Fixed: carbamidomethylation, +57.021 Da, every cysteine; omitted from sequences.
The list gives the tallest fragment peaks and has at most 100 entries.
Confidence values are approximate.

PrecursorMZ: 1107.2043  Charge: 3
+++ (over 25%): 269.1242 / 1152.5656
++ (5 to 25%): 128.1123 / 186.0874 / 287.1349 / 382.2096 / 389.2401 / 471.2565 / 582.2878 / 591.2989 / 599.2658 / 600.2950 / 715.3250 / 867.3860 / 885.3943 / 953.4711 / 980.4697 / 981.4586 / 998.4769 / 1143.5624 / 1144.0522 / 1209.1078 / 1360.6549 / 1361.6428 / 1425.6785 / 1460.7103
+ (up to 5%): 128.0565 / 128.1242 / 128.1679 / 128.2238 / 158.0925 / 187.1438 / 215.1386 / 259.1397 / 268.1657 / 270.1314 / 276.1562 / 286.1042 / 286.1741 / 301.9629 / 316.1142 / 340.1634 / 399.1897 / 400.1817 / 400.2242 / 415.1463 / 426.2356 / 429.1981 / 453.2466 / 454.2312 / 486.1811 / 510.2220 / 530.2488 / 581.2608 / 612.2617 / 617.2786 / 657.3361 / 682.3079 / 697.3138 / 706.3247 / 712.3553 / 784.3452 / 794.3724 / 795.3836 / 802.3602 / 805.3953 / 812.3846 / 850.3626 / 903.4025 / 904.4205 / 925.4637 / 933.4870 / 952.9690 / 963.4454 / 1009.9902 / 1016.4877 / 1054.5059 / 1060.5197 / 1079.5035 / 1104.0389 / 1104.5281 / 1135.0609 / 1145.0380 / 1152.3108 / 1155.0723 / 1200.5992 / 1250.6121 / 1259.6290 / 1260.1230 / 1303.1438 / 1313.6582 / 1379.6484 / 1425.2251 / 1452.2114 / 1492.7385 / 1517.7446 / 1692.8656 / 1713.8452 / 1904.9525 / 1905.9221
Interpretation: NATIAEDSTIPSTNPDTVLESTEKVDSDLEK (high, 99%)
Modified residues: none | Precursor mass error: +2.2 ppm | Backbone bonds with an ion: 24 of 30
Labelled peaks: 158.09 [a2]; 186.09 [b2]; 187.14 [int. TI-CO]; 215.14 [int. TI]; 259.14 [a3]; 268.17 [int. ATI-H2O]; 269.12 [b3-H2O]; 276.16 [y2]; 286.17 [int. ATI]; 287.13 [b3]; 316.11 [int. AED]; 382.21 [b4-H2O]; 389.24 [y3]; 400.18 [int. PSTN]; 400.22 [b4]; 429.20 [int. IAED]; 453.25 [b5-H2O]; 454.23 [b5-NH3]; 471.26 [b5]; 582.29 [y10++]; 591.30 [y5]; 600.30 [b6]; 612.26 [int. PSTNPD]; 697.31 [b7-H2O]; 706.32 [y6]; 715.33 [b7]; 784.35 [b8-H2O]; 802.36 [b8]; 805.40 [y7]; 885.39 [b9-H2O]; 903.40 [b9]; 933.49 [y8]; 952.97 [y17++]; 953.47 [y17++ M+1]; 998.48 [b10-H2O]; 1009.99 [y18++]; 1016.49 [b10]; 1060.52 [y19++]; 1104.04 [y20++]; 1143.56 [y21-H2O++]; 1144.05 [y21-NH3++]; 1152.57 [y21++]; 1200.60 [y22-NH3++]; 1209.11 [y22++]; 1250.61 [y11]; 1259.63 [y23++]; 1260.12 [y23++ M+1]; 1303.14 [y24++]; 1360.65 [y25++]; 1361.64 [y12-H2O]; 1379.65 [y12]; 1460.71 [y27++]; 1492.74 [y13]; 1692.87 [y15]; 1904.95 [y17]

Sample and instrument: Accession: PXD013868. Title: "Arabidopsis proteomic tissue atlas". Organism: Arabidopsis thaliana. Cleaved with trypsin. These are HCD spectra acquired on Q Exactive HF.